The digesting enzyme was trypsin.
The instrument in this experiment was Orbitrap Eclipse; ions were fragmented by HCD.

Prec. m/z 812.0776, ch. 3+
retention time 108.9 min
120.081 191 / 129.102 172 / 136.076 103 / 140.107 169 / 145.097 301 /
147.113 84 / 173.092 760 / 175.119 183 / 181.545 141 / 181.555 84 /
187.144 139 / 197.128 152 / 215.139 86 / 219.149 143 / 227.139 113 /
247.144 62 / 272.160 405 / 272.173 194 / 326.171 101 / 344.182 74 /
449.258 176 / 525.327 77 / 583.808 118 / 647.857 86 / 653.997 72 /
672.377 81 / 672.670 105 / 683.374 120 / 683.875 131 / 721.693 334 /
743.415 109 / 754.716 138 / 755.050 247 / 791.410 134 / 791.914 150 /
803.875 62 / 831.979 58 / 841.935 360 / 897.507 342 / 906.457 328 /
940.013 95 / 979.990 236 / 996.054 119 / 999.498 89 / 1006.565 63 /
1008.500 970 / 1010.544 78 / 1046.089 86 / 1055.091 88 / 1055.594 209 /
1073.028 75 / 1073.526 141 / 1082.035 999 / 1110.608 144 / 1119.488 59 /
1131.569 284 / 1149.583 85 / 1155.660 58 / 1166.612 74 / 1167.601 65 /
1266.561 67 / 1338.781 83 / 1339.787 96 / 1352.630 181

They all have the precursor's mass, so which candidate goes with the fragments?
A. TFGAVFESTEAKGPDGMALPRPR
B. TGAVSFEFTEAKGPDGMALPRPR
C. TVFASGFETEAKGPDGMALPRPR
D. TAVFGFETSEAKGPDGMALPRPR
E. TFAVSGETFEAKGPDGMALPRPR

Option D, TAVFGFETSEAKGPDGMALPRPR.

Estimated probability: 99%
Ions assigned: 175.119 is y1; 272.173 is y2; 525.327 is y4; 897.507 is y8; 449.258 is y8^2; 1166.612 is y11; 583.808 is y11^2; 647.857 is y12^2; 683.374 is y13^2; 791.410 is y15^2; 841.935 is y16^2; 906.457 is y17^2; 979.990 is y18^2; 1008.500 is y19^2; 721.693 is y20^3; 1131.569 is y21^2; 754.716 is y21^3; 173.092 is b2; 272.160 is b3; 1082.035 is b21^2; 1149.583 is y11-NH3; 999.498 is y19-H2O^2; 1073.028 is b21-H2O^2; 1073.526 is b21-NH3^2; 145.097 is a2; 219.149 is int. VF-CO; 247.144 is int. VF; 120.081 is immonium F; 683.875 is y13^2+i; 755.050 is y21^3+i; 791.914 is y15^2+i